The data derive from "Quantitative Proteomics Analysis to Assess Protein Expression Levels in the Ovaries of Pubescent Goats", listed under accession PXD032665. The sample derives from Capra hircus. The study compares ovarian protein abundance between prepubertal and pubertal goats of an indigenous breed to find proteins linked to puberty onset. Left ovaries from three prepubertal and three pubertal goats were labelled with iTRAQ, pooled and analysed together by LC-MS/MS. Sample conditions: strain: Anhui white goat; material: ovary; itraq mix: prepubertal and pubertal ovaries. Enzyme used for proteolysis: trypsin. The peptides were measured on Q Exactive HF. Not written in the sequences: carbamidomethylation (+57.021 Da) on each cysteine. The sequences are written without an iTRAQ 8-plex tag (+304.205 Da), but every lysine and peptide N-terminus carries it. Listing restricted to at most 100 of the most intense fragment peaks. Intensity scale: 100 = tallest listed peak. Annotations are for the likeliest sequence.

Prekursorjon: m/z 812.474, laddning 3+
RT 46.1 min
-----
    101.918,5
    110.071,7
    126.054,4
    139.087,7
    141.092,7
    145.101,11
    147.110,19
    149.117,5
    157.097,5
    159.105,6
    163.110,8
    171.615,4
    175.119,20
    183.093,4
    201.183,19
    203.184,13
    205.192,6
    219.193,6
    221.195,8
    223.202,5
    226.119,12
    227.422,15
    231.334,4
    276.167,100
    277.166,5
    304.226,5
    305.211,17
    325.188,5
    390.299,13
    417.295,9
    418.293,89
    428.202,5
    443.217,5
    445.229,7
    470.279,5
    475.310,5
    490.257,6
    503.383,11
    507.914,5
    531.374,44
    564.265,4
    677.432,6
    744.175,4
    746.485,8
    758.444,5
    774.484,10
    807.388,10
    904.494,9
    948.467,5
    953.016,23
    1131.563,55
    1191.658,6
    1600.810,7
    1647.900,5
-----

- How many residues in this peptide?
  Number of residues: 16.

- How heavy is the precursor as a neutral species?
  2434.400 Da, the result of (m/z minus 1.00728) times 3.

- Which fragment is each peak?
  y1 +R: 175.12
y2 +T: 276.17
y4 +VD: 490.26
y7 +TSE: 807.39
y10 +PQV: 1131.56
y13^2 +PFK: 904.49
y14^2 +P: 953.02
b1 +L: 418.29
b2 +L: 531.37
a1: 390.30
a2: 503.38
int. PQ: 226.12
int. PQV: 325.19
int. PPFK: 774.48
whole tag: 305.21

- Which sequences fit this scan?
  LLPPFKPQVTSEVDTR
ID confidence: very strong

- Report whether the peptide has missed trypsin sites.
  Missed cleavages: none.

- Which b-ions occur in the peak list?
  b1 and b2.